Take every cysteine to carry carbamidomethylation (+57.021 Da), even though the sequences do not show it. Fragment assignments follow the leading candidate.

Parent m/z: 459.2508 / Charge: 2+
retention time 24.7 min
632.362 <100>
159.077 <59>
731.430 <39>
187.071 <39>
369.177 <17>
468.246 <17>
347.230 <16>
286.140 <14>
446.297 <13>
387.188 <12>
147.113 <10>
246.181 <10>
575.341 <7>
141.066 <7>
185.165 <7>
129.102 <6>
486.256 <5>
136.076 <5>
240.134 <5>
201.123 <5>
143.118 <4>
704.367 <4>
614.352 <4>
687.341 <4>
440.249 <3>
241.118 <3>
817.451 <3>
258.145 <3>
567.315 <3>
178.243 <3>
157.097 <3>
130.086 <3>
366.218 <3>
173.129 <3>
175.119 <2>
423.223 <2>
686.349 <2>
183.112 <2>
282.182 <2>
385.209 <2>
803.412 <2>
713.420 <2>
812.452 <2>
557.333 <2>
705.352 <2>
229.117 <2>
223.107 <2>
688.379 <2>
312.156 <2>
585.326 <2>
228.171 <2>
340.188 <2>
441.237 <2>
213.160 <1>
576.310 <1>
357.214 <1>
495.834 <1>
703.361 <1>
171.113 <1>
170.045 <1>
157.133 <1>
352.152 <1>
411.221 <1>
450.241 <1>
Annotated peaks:
y1 147.113
y2 246.181
y3 347.230
y4 446.297
y5 575.341
y6 632.362
y7 731.430
y7++ 366.218
b2 187.071
b3 286.140
y1-H2O 129.102
y1-NH3 130.086
y2-H2O 228.171
y5-H2O 557.333
y6-H2O 614.352
y7-H2O 713.420
y7-H2O++ 357.214
a2 159.077
a3 258.145
precursor-H2O++ 450.241
int AV-CO 143.118
int VG 157.097
int AV 171.113
int VT-CO 173.129
int VT-H2O 183.112
int VT 201.123
int EV 229.117
int VGEV 385.209
int GEVT 387.188
Top hit: DAVGEVTVK (99%)
Formula: C39H68N10O15 | Mass error: +0.5 ppm | Explained intensity: 75% | Bond coverage: 7 of 8 | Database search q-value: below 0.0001

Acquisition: Biological source: Moorella thermoacetica ATCC 39073. The sample: strain: ATCC 39073. For digestion, trypsin was used. Fragment spectra were generated by HCD and measured on Orbitrap Fusion Lumos.